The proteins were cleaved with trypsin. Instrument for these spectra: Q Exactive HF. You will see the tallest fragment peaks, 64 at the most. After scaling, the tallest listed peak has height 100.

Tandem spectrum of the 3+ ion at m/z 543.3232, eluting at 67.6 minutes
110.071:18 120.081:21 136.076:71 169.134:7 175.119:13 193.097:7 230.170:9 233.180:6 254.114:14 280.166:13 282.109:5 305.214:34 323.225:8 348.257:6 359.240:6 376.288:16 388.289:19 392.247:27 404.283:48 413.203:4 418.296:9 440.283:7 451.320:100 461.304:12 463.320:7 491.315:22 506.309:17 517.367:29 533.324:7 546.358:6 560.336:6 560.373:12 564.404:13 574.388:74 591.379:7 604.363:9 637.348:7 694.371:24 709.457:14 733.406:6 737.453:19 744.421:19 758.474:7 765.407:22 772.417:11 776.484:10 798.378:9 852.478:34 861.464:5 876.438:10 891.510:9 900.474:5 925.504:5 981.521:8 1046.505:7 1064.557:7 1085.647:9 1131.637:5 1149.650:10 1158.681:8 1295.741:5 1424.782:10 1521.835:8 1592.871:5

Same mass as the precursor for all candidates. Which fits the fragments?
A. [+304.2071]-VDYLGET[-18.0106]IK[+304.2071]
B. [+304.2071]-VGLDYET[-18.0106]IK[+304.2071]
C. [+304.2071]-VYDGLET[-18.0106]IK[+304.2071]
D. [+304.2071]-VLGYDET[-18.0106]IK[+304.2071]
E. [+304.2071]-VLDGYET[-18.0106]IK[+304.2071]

D, [+304.2071]-VLGYDET[-18.0106]IK[+304.2071].

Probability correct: 85%
Marked peaks: 451.320 (y1 +K[+304.2071]) | 564.404 (y2 +I) | 776.484 (y4 +ET[-18.0106]) | 891.510 (y5 +D) | 404.283 (b1 +[+304.2071]-V) | 517.367 (b2 +L) | 574.388 (b3 +G) | 737.453 (b4 +Y) | 852.478 (b5 +D) | 981.521 (b6 +E) | 1064.557 (b7 +T[-18.0106]) | 758.474 (y4-18) | 376.288 (a1) | 709.457 (a4) | 136.076 (Imm-Y) | 305.214 (cleaved tag)